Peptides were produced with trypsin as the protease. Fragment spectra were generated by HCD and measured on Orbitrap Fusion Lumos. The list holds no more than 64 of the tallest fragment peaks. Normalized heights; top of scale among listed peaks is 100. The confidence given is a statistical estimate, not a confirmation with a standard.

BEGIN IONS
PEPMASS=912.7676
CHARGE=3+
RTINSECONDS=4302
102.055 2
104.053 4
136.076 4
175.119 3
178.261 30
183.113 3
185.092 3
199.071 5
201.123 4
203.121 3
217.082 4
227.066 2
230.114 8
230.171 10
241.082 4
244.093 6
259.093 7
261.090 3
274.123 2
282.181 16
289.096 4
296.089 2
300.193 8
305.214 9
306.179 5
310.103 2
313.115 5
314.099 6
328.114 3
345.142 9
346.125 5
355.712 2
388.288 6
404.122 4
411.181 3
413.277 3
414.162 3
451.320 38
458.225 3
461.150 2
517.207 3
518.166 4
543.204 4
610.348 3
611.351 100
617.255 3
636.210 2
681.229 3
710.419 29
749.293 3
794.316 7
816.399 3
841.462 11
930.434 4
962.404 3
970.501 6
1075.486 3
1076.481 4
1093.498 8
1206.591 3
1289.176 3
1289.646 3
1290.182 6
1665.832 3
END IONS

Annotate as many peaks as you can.
102.055: Imm-E
104.053: Imm-M
136.076: Imm-Y
183.113: b2-H2O
199.071: int. SE-H2O
201.123: b2
217.082: int. SE
230.114: int. TQ
241.082: int. EE-H2O
244.093: int. QD
259.093: int. EE
261.090: int. EM
274.123: int. LC[+57.0215]
282.181: b3-H2O
289.096: int. C[+57.0215]Q
300.193: b3
305.214: tag ion
306.179: y2++
328.114: int. SEE-H2O
345.142: int. TQD
346.125: int. SEE
355.712: y3++
404.122: int. C[+57.0215]QD
413.277: b4
451.320: y1
458.225: int. LTQD
461.150: int. DSEE
517.207: int. LC[+57.0215]QD
518.166: int. C[+57.0215]QDN
611.351: y2
710.419: y3
816.399: b7
841.462: y4
930.434: b8
970.501: y5
1075.486: b9-H2O
1076.481: b9-NH3
1093.498: b9
1206.591: b10

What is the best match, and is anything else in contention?
LSVLC[+57.0215]QDNYLTQDSEEMVC[+57.0215]K[+304.2071]
How sure: high

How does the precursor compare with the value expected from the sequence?
The deviation from the calculated m/z of 912.7665 is +1.2 ppm.

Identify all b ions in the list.
b2, b3, b4, b7, b8, b9 and b10.